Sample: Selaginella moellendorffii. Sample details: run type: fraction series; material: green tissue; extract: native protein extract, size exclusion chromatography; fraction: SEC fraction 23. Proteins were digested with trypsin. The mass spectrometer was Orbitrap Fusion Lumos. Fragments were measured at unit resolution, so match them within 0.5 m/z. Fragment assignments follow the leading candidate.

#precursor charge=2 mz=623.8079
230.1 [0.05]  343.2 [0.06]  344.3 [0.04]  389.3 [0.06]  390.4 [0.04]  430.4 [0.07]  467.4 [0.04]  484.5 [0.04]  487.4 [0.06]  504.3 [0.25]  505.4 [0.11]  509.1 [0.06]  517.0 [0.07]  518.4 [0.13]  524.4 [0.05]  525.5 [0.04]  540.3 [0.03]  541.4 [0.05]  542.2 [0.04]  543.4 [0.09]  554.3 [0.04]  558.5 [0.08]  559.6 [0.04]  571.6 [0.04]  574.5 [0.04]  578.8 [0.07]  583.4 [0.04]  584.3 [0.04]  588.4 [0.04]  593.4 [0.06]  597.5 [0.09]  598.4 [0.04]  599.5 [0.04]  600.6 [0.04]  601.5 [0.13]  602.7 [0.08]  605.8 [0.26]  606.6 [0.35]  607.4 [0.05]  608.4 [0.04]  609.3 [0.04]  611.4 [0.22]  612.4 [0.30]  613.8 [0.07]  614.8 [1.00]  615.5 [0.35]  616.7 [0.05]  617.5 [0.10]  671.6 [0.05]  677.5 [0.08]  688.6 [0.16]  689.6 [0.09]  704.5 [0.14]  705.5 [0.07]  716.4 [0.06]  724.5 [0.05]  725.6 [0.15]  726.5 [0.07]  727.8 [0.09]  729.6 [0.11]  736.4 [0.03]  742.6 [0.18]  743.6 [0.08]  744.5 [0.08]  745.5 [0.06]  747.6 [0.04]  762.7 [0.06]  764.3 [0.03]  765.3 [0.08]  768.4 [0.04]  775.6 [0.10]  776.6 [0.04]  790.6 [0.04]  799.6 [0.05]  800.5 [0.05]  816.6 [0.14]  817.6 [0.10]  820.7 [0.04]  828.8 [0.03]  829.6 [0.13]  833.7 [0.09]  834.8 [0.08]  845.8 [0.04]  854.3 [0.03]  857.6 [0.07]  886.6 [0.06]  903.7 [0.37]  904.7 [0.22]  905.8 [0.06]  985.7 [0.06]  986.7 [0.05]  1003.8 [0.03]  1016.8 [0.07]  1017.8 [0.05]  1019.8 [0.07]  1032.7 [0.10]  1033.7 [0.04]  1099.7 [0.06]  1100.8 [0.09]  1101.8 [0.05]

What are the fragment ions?
614.8 parent-H2O(2+) | 903.7 y8 | 904.7 y8+i | 704.5 y6 | 518.4 y5 | 729.6 b6 | 1032.7 y9 | 775.6 y7 | 543.4 b5 | 1100.8 b10 | 705.5 y6+i | 1101.8 b10+i | 1033.7 y9+i | 776.6 y7+i | 768.4 b7-H2O

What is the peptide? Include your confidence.
1. TLEQAWGDQAK - high, 95%

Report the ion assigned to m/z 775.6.
m/z 775.6: y7, the last 7 residues (AWGDQAK), charge 1+.